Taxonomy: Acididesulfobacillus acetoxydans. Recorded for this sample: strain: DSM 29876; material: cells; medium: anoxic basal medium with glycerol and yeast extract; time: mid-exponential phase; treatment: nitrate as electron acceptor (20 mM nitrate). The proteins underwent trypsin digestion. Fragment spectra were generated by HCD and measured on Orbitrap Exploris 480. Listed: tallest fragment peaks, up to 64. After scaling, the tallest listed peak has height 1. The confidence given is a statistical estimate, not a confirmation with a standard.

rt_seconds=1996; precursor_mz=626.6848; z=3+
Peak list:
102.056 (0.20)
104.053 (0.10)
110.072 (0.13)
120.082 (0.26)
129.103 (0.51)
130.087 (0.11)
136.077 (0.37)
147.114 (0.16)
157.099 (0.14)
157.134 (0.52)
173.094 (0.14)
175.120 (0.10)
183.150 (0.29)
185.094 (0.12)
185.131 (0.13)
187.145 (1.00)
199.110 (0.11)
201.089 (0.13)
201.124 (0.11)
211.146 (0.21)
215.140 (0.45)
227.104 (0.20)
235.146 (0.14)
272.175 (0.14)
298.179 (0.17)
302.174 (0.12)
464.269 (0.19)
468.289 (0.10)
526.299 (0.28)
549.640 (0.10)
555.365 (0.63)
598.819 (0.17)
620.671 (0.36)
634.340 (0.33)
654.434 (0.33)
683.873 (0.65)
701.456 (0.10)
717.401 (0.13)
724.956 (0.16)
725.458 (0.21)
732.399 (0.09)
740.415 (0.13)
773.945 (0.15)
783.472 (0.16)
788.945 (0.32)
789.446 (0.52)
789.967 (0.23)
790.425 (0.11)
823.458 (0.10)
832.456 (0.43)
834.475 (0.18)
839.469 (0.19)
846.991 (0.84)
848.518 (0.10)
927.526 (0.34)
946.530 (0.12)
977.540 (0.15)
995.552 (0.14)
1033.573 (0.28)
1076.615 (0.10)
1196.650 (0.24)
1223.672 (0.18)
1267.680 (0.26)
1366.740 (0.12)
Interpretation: TLSPIVAYSTLLRGDGSK
Match probability: 99%
Other possibilities: none
Mods: none
Cleavages seen: 10 of 17
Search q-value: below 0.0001
Source protein: CRISPR associated protein Cas6 (DEACI_0128, A0A8S0W543)
Location: 145-162
Organism: Acididesulfobacillus acetoxydans
Neutral mass: 1877.033 Da
Residues the ladder does not order: T1-L2, Y8-S9, L12-S17
Peak assignments: 147.114 y1, 732.399 y7, 946.530 y9, 1196.650 y11, 598.819 y11++, 1267.680 y12, 634.340 y12++, 1366.740 y13, 683.873 y13++, 740.415 y14++, 788.945 y15++, 526.299 y15+++, 832.456 y16++, 215.140 b2, 302.174 b3, 1033.573 b10, 129.103 y1-H2O, 130.087 y1-NH3, 823.458 y16-H2O++, 187.145 a2, 298.179 internal LSP, 136.077 immonium Y, 789.446 y15++ M+1
Probable second peptide in the scan: ALDEIRPISVEVGLLPR [z=3] - 175.120 y1, 185.131 b2, 272.175 y2, 555.365 y5, 654.434 y6, 783.472 y7, 995.552 b9, 1223.672 b11